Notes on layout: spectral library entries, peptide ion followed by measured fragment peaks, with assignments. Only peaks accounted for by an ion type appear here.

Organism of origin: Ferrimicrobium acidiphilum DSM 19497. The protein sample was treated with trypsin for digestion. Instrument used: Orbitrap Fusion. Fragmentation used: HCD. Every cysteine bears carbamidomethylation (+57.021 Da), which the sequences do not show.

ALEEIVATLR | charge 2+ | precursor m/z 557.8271
157.133 62 a2
185.128 37 b2
241.081 5 internal EE-18
243.134 6 internal LE
259.093 16 internal EE
288.204 4 y2
314.171 13 b3
354.166 6 internal LEE-18
372.178 8 internal LEE
389.252 12 y3
443.214 18 b4
460.289 53 y4
672.444 50 y6
801.484 76 y7
930.528 100 y8
Assignment confidence: near certain